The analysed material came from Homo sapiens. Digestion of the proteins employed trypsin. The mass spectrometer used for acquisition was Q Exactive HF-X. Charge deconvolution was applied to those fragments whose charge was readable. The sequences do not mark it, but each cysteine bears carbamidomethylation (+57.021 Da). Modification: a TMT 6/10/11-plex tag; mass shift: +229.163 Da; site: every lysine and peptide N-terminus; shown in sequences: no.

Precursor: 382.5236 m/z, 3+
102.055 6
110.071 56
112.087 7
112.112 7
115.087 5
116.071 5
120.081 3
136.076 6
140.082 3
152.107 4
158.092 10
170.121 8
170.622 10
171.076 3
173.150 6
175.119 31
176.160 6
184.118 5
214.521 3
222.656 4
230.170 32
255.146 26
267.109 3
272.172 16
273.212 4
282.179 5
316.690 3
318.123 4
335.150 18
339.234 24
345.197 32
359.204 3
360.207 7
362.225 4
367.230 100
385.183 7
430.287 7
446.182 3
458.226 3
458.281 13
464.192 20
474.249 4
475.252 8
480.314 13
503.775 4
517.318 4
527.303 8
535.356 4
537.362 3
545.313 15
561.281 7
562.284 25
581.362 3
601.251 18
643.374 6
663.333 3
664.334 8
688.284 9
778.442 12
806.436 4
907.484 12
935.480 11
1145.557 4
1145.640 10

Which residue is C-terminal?
It is arginine (R).

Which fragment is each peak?
175.119 -> y1+ +R, 335.150 -> y2+ +C, 464.192 -> y3+ +E, 601.251 -> y4+ +H, 688.284 -> y5+ +S, 345.197 -> b1+ +D, 458.281 -> b2+ +I, 545.313 -> b3+ +S, 158.092 -> y1-NH3+, 318.123 -> y2-NH3+, 446.182 -> y3-H2O+, 527.303 -> b3-H2O+, 430.287 -> a2+, 517.318 -> a3+, 1145.557 -> precursor+, 102.055 -> imm(E), 110.071 -> imm(H), 112.087 -> imm(R-NH3), 230.170 -> intact tag

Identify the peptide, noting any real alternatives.
1) DISHECR | 99%

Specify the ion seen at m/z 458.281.
The annotation at m/z 458.281 is b2+, which stands for the first 2 residues (DI), charge 1+.

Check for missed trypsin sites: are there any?
No site was missed.

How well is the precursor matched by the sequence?
The m/z calculates to 382.5239, so the error is -0.7 ppm.